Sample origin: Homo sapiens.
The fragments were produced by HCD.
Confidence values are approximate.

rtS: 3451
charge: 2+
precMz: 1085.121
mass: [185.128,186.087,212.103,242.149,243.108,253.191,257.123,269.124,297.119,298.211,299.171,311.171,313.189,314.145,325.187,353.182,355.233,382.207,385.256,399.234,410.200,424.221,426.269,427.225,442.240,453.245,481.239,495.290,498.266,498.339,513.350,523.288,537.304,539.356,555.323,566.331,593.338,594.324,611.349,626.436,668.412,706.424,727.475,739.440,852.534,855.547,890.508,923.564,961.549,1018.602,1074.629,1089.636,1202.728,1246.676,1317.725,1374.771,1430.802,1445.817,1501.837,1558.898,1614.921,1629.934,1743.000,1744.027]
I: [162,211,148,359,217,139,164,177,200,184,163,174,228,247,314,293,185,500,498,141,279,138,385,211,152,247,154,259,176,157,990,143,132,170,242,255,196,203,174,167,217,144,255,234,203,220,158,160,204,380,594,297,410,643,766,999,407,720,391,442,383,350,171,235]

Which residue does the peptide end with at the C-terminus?
Residue: arginine (R).

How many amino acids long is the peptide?
Residue count: 21.

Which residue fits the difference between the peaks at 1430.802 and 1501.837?
The observed gap, 71.035, agrees with the residue mass of alanine (A), 71.037.

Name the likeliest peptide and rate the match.
KGQGAILALAGDLAYQTLPLR, probability 99%

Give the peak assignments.
* 242.149 = internal-GAI
* 243.108 = internal-GQG
* 257.123 = internal-QGA
* 298.211 = internal-AIL
* 313.189 = internal-ALAG
* 314.145 = internal-GQGA
* 355.233 = internal-GAIL
* 385.256 = y3
* 442.240 = b5
* 498.339 = y4
* 555.323 = b6
* 668.412 = b7
* 739.440 = b8
* 852.534 = b9
* 890.508 = y7
* 923.564 = b10
* 961.549 = y8
* 1074.629 = y9
* 1246.676 = y11
* 1317.725 = y12
* 1430.802 = y13
* 1501.837 = y14
* 1614.921 = y15

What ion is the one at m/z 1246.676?
m/z 1246.676 = y11; the last 11 residues (GDLAYQTLPLR), charge 1+.

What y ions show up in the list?
y3, y4, y7, y8, y9, y11, y12, y13, y14 and y15.